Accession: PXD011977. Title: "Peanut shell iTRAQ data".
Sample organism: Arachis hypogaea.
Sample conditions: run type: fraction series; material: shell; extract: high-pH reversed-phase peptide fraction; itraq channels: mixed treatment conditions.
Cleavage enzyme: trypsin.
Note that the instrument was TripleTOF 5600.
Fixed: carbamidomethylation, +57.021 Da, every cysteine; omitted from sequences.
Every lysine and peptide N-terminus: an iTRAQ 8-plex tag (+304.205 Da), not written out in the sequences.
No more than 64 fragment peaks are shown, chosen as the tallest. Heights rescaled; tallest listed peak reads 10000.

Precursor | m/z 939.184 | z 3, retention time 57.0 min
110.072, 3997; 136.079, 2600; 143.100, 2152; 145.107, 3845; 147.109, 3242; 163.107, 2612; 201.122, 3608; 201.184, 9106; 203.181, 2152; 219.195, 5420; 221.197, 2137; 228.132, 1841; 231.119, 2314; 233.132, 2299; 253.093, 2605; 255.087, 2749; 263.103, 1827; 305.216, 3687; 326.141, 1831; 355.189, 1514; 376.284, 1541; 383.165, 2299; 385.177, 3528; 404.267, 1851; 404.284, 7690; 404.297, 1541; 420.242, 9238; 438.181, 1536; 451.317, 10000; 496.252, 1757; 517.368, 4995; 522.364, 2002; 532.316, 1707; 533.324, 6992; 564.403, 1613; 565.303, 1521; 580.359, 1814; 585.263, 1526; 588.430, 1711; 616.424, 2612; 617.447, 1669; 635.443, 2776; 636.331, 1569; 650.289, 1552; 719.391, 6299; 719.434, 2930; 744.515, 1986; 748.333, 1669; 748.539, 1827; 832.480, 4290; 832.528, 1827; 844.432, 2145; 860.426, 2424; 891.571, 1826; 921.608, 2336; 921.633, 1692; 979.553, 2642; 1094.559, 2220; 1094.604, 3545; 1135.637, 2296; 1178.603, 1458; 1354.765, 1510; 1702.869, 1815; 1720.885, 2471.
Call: VLVQFEDFAN(+0.98)HNAFELLAK selected as M+1 - 35%; alternatively VLVQFEDFANHN(+0.98)AFELLAK selected as M+1 - 30%; alternatively anything else - 35%
Observed mass: 2814.530 Da (M+1 peak)
Fragment matches, taking the likeliest candidate: y1 (451.317), b1 (404.284), b2 (517.368), Imm-H (110.072), tag ion (305.216), y3 (635.443), b3 (616.424), b12²⁺ (860.426), b7 (1135.637), y2 (522.364), b5 (891.571), b12-NH3 (1702.869), a3 (588.430), a1 (376.284)